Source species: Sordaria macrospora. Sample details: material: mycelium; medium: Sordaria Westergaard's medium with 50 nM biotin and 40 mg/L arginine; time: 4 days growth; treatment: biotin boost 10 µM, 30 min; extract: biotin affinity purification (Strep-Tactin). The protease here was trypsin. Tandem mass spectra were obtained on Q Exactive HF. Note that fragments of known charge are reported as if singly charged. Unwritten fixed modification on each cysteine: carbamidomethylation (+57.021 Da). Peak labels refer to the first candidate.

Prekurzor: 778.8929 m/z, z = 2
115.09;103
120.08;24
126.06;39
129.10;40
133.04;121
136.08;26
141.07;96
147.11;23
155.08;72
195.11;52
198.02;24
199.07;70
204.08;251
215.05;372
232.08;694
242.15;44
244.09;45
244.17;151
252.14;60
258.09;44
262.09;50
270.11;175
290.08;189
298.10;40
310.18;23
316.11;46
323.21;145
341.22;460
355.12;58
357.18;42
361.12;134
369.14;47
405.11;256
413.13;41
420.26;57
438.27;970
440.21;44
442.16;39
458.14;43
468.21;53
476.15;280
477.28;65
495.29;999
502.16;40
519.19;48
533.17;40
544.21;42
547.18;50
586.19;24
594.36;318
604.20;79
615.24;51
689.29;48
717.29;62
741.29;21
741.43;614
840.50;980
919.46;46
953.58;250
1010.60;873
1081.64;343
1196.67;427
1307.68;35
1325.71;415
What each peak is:
y5: 495.29
y8: 840.50
y4: 438.27
y10: 1010.60
b2: 232.08
y7: 741.43
y3: 341.22
y12: 1196.67
y13: 1325.71
y11: 1081.64
y6: 594.36
b4: 476.15
int(CED): 405.11
a2: 204.08
y9: 953.58
int(CE): 290.08
y2: 244.17
y3-H2O: 323.21
b3: 361.12
imm(C(cam)): 133.04
b6: 604.20
int(GP): 155.08
b7: 717.29
int(GPP): 252.14
y4-H2O: 420.26
int(PP): 195.11
b5: 547.18
int(CE-CO): 262.09
a5: 519.19
a7: 689.29
int(EDA): 316.11
int(DAG): 244.09
int(AGI): 242.15
b4-H2O: 458.14
int(DAGI): 357.18
int(EDA-H2O): 298.10
y1-H2O: 129.10
imm(F): 120.08
b6-H2O: 586.19
y1: 147.11
Ranked matches:
  ACEDAGIVFVGPPPK: 0.99
Modifications: only the fixed ones; Formula: C70H109N17O21S; Calculated mass: 1555.7705 Da; Stretches of unproven order: A1-C2